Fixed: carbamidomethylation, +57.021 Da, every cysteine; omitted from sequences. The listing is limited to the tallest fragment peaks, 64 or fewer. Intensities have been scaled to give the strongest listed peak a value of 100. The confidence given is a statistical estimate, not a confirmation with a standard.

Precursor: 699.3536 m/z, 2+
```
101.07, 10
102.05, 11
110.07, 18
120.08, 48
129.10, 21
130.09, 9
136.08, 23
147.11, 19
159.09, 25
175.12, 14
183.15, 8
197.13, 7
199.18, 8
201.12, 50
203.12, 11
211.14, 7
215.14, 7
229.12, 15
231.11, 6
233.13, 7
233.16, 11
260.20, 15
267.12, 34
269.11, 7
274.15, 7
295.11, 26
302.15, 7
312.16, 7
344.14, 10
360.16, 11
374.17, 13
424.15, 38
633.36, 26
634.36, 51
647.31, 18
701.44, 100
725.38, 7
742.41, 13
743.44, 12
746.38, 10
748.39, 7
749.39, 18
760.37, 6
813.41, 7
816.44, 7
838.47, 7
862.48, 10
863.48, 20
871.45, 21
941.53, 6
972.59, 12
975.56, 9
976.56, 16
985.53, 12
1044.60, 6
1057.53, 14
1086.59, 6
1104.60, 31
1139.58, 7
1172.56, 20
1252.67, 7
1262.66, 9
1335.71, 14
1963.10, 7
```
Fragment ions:
147.11	y1+
260.20	y2+
633.36	y5+
748.39	y6+
295.11	b2+
424.15	b3+
129.10	y1-H2O+
130.09	y1-NH3+
231.11	b2-CH4SO+
360.16	b3-CH4SO+
267.12	a2+
374.17	int PFE
102.05	imm. E
120.08	imm. F
Shortlist:
1. M[Oxidation]FELLDPFELK 99%
Modifications: oxidation on M1; Intensity explained: 28%; From protein: Nuclear pore complex protein Seh1a (NbSeh1a, W6JJB0); Protein positions: 135-145; Observed mass: 1396.693 Da; Stretches of unproven order: M1-F2, P7-E9

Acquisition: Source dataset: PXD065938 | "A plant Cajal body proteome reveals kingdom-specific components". The sample originates from Nicotiana benthamiana. Proteins were digested with trypsin. Peaks come from MaxQuant's processed lists, in which most multiply charged fragments are given as 1+.